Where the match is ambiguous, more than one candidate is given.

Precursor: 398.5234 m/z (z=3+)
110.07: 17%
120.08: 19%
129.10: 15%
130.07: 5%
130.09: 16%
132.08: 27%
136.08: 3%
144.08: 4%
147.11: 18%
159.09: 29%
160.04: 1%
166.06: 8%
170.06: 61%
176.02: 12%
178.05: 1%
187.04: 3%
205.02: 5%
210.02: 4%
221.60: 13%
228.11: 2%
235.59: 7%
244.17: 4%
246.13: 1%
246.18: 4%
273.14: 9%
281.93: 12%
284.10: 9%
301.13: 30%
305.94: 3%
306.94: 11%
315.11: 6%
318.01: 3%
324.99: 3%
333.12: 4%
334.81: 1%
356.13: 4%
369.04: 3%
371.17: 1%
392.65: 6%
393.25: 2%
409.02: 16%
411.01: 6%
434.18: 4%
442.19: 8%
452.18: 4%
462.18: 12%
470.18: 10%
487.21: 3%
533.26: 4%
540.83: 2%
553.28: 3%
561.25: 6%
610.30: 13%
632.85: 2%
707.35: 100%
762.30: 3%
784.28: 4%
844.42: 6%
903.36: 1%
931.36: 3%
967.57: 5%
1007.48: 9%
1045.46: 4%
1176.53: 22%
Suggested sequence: WYHPGC[Carbamidomethyl]FVK
Est. probability: 99%
Next best: none close
Precursor mass error: -0.3 ppm | Bond coverage: 8 of 8 | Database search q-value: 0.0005 | Source protein: Poly [ADP-ribose] polymerase 1 (PARP1, P09874) | Position in protein: 157-165 | Species: Homo sapiens | Residues whose order the peaks leave open: none
Fragment annotation:
110.07: 17% [immonium H]
120.08: 19% [immonium F]
129.10: 15% [y1-H2O]
130.07: 5% [?]
130.09: 16% [y1-NH3]
132.08: 27% [?]
136.08: 3% [immonium Y]
144.08: 4% [?]
147.11: 18% [y1]
159.09: 29% [immonium W]
160.04: 1% [?]
166.06: 8% [?]
170.06: 61% [?]
176.02: 12% [?]
178.05: 1% [?]
187.04: 3% [?]
205.02: 5% [?]
210.02: 4% [?]
221.60: 13% [?]
228.11: 2% [?]
235.59: 7% [?]
244.17: 4% [?]
246.13: 1% [?]
246.18: 4% [y2]
273.14: 9% [?]
281.93: 12% [?]
284.10: 9% [?]
301.13: 30% [?]
305.94: 3% [?]
306.94: 11% [?]
315.11: 6% [int PGC[Carbamidomethyl]]
318.01: 3% [?]
324.99: 3% [?]
333.12: 4% [?]
334.81: 1% [?]
356.13: 4% [?]
369.04: 3% [?]
371.17: 1% [?]
392.65: 6% [?]
393.25: 2% [y3]
409.02: 16% [?]
411.01: 6% [?]
434.18: 4% [?]
442.19: 8% [?]
452.18: 4% [?]
462.18: 12% [int PGC[Carbamidomethyl]F]
470.18: 10% [?]
487.21: 3% [b3]
533.26: 4% [?]
540.83: 2% [?]
553.28: 3% [y4]
561.25: 6% [int PGC[Carbamidomethyl]FV]
610.30: 13% [y5]
632.85: 2% [?]
707.35: 100% [y6]
762.30: 3% [?]
784.28: 4% [?]
844.42: 6% [y7]
903.36: 1% [?]
931.36: 3% [?]
967.57: 5% [?]
1007.48: 9% [y8]
1045.46: 4% [?]
1176.53: 22% [?]

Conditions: This one is from Homo sapiens. Sample details: strain: HEK293; material: nuclear extract; extract: biotinylated RNA oligonucleotide pull-down. Digestion enzyme: trypsin. Mass spectrometer: Q Exactive. Fragment m/z values are singly charged equivalents where a charge could be assigned, and as recorded otherwise.